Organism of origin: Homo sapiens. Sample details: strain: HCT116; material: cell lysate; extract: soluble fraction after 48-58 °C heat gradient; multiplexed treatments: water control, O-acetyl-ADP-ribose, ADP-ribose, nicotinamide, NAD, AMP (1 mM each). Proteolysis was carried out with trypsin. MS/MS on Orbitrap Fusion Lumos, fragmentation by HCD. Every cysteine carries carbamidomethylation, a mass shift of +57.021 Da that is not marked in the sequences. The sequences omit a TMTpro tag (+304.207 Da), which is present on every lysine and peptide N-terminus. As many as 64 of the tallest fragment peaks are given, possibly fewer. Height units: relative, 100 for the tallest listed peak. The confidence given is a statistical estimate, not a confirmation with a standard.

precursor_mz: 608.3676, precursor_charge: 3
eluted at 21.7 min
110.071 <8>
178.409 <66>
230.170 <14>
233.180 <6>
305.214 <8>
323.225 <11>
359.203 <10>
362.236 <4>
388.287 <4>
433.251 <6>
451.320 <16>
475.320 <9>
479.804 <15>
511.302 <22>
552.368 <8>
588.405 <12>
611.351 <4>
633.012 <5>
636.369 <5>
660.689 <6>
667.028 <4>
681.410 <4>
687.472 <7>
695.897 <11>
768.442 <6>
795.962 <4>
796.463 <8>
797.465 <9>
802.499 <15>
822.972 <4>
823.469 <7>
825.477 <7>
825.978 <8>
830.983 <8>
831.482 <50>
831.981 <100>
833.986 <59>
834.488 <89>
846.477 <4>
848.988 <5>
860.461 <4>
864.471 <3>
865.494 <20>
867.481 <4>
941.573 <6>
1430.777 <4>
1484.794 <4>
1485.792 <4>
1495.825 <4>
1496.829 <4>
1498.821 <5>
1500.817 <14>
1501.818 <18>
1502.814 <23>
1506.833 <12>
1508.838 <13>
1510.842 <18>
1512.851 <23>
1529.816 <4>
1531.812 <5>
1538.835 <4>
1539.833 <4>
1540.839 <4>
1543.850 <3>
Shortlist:
1) GLLVDRPSETK: 99%
Molecular formula: C68[13C]14H141N17[15N]4O24
Cleavages seen: 10 of 10
Source protein: Apoptotic chromatin condensation inducer in the nucleus (ACIN1, Q9UKV3)
Protein positions: 1097-1107
Residues the ladder does not order: none
Interpreted peaks: 305.214 [cleaved tag], 362.236 [b1+], 433.251 [y5++], 451.320 [y1+], 475.320 [b2+], 479.804 [b6++], 511.302 [y6++], 552.368 [y2+], 588.405 [b3+], 636.369 [b9++], 681.410 [y3+], 687.472 [b4+], 768.442 [y4+], 802.499 [b5+], 865.494 [y5+], 941.573 [b6-NH3+]